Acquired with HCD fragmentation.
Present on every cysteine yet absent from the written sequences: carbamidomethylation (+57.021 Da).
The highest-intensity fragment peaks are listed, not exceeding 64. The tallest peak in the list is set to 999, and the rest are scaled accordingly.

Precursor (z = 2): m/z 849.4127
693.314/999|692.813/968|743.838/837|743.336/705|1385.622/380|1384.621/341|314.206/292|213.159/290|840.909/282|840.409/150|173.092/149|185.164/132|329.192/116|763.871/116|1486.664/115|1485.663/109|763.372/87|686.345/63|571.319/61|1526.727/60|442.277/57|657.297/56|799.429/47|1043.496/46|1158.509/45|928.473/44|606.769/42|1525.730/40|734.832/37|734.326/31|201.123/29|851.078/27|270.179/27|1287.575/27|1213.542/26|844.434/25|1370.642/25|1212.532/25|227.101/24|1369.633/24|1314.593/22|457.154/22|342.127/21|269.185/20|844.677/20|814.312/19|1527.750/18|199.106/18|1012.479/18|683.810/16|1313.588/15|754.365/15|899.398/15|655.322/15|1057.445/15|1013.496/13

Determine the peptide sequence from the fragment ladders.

Precursor: m/z 849.4127; charge: 2+; neutral mass: 1696.811 Da.

The y ladder begins at 19.018 (water plus a proton) and is read from the C-terminus:
y2 173.092: +154.074 = a mass that would fit G + P
y3 329.192: +156.100 = R
y4 442.277: +113.085 = L/I
y5 571.319: +129.042 = E
y6 686.345: +115.026 = D
y7 799.429: +113.084 = L/I
y8 928.473: +129.044 = E
y9 1043.496: +115.023 = D
y11 1287.575: +244.079 = a mass that would fit D + E, or M(+15.99) + P
y12 1384.621: +97.046 = P
y13 1485.663: +101.042 = T
Last y ion to whole peptide (MH+): 212.16 = a mass that would fit L/I + V

b ladder (N-terminus first), start = proton (1.007):
b2 213.159: +212.152 = a mass that would fit L/I + V
b3 314.206: +101.047 = T
b(n) 655.322: +341.116 = unidentified residues
b(n) 899.398: +244.076 = a mass that would fit D + E, or M(+15.99) + P
b(n) 1012.479: +113.081 = L/I
b(n) 1369.633: +357.154 = unidentified residues
b(n) 1525.730: +156.097 = R
Remaining mass between the last b ion and MH+ - H2O: 154.08 = a mass that would fit G + P

These steps get as far as (212.152 Da)TP(244.079 Da)DELDELR(154.074 Da), leaving the gaps open. Leu and Ile weigh the same, so both are written L.

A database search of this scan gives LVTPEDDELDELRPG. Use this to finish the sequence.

LV accounts for the 212.152 gap (calc. 212.152).
ED accounts for the 244.079 gap (calc. 244.070).
PG accounts for the 154.074 gap (calc. 154.074).
Peptide mass: 1696.816 Da (calculated).

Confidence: 99%
Matched peaks: 693.314 -> y12^2+i | 692.813 -> y12^2 | 743.838 -> y13^2+i | 743.336 -> y13^2 | 1385.622 -> y12+i | 1384.621 -> y12 | 314.206 -> b3 | 213.159 -> b2 | 840.909 -> prec-H2O^2+i | 840.409 -> prec-H2O^2 | 173.092 -> y2 | 185.164 -> a2 | 329.192 -> y3 | 763.871 -> b13^2+i | 1486.664 -> y13+i | 1485.663 -> y13 | 763.372 -> b13^2 | 686.345 -> y6 | 571.319 -> y5 | 1526.727 -> b13+i | 442.277 -> y4 | 799.429 -> y7 | 1043.496 -> y9 | 928.473 -> y8 | 1525.730 -> b13 | 734.832 -> y13-H2O^2+i | 734.326 -> y13-H2O^2 | 201.123 -> VT internal | 1287.575 -> y11 | 1370.642 -> b12+i | 227.101 -> PE internal | 1369.633 -> b12 | 457.154 -> PEDD internal | 342.127 -> PED internal | 199.106 -> TP internal | 1012.479 -> b9 | 683.810 -> y12-H2O^2 | 754.365 -> b13-H2O^2 | 899.398 -> b8 | 655.322 -> b6